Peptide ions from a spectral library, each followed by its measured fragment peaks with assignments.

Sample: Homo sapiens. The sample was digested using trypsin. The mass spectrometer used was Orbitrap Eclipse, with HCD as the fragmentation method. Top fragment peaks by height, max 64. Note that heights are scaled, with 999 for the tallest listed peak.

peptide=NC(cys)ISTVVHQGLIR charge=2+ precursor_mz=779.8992
120.081 : 320
175.072 : 55
175.119 : 184 y1
181.571 : 59
203.066 : 53
235.109 : 68
243.136 : 52
257.124 : 53
297.157 : 111
304.131 : 69
314.172 : 52
320.038 : 80 b2-17
328.164 : 60
332.125 : 538
337.065 : 119 b2
350.135 : 234
375.200 : 128
421.173 : 278
450.146 : 47 b3
458.312 : 65 y4
486.234 : 53
497.244 : 81
504.244 : 211
505.755 : 49
549.232 : 113
552.271 : 44
560.779 : 94
561.276 : 188
566.261 : 48
569.783 : 56
586.370 : 84 y5
596.795 : 46
597.267 : 45
605.305 : 155
615.283 : 62
632.303 : 417
670.329 : 42
677.289 : 109
678.838 : 115
679.340 : 156
713.835 : 51
722.353 : 109
722.868 : 75 y12^2
723.426 : 211 y6
762.364 : 44
766.384 : 74
769.361 : 999
822.498 : 214 y7
879.467 : 100
882.445 : 646
921.562 : 128 y8
927.432 : 75
993.476 : 88
1010.278 : 56
1010.504 : 424
1022.613 : 110 y9
1055.474 : 49
1109.643 : 284 y10
1121.533 : 119
1133.523 : 47
1138.567 : 247
1174.560 : 47
1209.600 : 95
1222.745 : 57 y11
Probability: 90%